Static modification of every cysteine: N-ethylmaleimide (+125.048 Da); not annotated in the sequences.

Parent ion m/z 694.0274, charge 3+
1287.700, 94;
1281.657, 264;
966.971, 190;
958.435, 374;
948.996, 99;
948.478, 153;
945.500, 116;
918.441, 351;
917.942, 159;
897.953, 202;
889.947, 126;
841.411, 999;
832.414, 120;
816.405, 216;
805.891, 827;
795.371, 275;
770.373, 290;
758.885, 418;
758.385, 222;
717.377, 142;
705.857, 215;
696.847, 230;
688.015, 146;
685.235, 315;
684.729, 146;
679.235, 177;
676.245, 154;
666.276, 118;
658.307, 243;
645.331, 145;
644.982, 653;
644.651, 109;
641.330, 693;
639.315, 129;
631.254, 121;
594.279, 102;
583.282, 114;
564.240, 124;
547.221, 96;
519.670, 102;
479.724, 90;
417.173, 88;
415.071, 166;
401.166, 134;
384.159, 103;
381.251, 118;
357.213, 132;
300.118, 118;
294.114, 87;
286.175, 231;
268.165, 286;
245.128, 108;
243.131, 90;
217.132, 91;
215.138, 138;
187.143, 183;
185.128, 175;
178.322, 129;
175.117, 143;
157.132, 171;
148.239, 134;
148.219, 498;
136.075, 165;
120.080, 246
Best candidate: LATLAAEEPLIYHPDAAER
Assignment confidence: 99%
Other contenders: none found
PTMs: none | Elemental formula: C93H146N24O30 | Calculated monoisotopic mass: 2079.0637 Da | Bond coverage: 11 of 18 | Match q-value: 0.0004
Labelled peaks: 841.411 [y15^2], 805.891 [y14^2], 641.330 [y11^2], 958.435 [y8], 770.373 [y13^2], 268.165 [b3-H2O], 795.371 [y7], 1281.657 [y11], 658.307 [y6], 286.175 [b3], 696.847 [y12-H2O^2], 705.857 [y12^2], 897.953 [y16^2], 187.143 [internal TL-CO], 185.128 [b2], 157.132 [a2], 136.075 [imm(Y)], 948.478 [y17^2], 688.015 [p-H2O^3], 175.117 [y1], 215.138 [internal TL], 401.166 [internal AAEE], 357.213 [internal ATLA], 832.414 [y15-H2O^2], 381.251 [b4-H2O], 479.724 [y8^2]

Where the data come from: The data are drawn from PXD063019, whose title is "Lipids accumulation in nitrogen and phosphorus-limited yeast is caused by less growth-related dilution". Organisms in this study: Yarrowia lipolytica and Rhodotorula toruloides. Enzymatic digestion was performed using trypsin. Peptides were fragmented with HCD.